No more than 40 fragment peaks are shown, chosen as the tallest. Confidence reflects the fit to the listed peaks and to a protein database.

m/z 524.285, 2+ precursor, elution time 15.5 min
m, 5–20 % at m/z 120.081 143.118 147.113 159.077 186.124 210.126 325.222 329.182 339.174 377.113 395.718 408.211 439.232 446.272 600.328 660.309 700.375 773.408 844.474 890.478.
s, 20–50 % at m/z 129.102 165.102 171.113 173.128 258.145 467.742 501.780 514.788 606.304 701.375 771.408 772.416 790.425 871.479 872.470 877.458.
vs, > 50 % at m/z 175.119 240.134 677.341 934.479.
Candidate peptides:
1) IGSIAC[Carbamidomethyl]K[Carbamidomethyl]NK, 0.75
Observed mass: 1046.555 Da
Peak identities:
147.113	y1
446.272	y3
606.304	y4
677.341	y5
339.174	y5^2
790.425	y6
395.718	y6^2
877.458	y7
439.232	y7^2
934.479	y8
467.742	y8^2
171.113	b2
258.145	b3
129.102	y1-H2O
660.309	y5-NH3
240.134	b3-H2O
143.118	a2
329.182	GSIA internal

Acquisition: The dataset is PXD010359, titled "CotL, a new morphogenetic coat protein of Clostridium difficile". Organism: Clostridioides difficile 630. Sample details: strain: 630; material: spores; extract: total spore proteins, urea 8 M. The proteins underwent trypsin digestion. Precursors were fragmented using HCD; instrument: Q Exactive HF.